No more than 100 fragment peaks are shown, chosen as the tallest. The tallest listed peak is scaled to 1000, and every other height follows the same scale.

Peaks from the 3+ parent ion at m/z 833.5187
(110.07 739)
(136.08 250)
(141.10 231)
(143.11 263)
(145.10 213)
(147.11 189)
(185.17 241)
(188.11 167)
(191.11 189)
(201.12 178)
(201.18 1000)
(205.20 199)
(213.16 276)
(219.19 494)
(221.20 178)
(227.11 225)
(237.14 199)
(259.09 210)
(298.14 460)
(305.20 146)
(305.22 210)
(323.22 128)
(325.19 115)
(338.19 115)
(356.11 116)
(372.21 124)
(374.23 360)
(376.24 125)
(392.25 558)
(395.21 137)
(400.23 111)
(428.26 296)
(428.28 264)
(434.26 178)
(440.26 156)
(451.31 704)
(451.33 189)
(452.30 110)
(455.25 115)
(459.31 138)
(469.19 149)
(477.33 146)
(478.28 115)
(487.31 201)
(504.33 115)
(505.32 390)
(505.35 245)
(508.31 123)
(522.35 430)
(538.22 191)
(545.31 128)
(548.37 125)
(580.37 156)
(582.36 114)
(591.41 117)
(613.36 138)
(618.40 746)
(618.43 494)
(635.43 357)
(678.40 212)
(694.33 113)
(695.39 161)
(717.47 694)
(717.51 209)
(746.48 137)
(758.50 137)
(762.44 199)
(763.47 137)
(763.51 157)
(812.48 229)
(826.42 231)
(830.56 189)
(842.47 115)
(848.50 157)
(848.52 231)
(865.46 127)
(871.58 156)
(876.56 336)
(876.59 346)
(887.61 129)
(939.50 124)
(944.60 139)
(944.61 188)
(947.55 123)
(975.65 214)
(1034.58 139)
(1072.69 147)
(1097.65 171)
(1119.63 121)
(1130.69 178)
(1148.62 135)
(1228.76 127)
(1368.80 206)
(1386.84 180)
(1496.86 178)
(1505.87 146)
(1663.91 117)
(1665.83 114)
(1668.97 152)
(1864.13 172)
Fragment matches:
y1 +K(itraq8) 451.31
y2 +A 522.35
y3 +L 635.43
y4 +Q 763.51
y5 +I 876.59
y6 +V 975.65
y15 1668.97
b1 +(itraq8)-S 392.25
b2 +I 505.32
b3 +L 618.40
b4 +V 717.47
b5 +L 830.56
b7 +GG 944.61
b11 1228.76
b13 +GT 1386.84
b14(2+) +H 762.44
b17 +VIQ 1864.13
y4-17 746.48
b2-18 487.31
b13-18 1368.80
b14-18 1505.87
a2 477.33
immonium H 110.07
Top candidate: (itraq8)-SILVLGGAGGVGTHVIQLAK(itraq8)
Confidence in the match: almost certain, 99%
Other candidates: none
Modified residues: an iTRAQ 8-plex tag on the N-terminus and an iTRAQ 8-plex tag on K20 | Molecular formula: C99[13C]14H196N30[15N]2O30 | Precursor error: +5.5 ppm | Matched intensity: 33% | Backbone bonds with an ion: 14 of 19 | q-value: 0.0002 | Measured neutral mass: 2497.534 Da | Stretches of unproven order: A8-V11, G12-T13

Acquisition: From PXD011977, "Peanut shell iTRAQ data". The material is from Arachis hypogaea. Proteins were digested with trypsin. Recorded on TripleTOF 5600.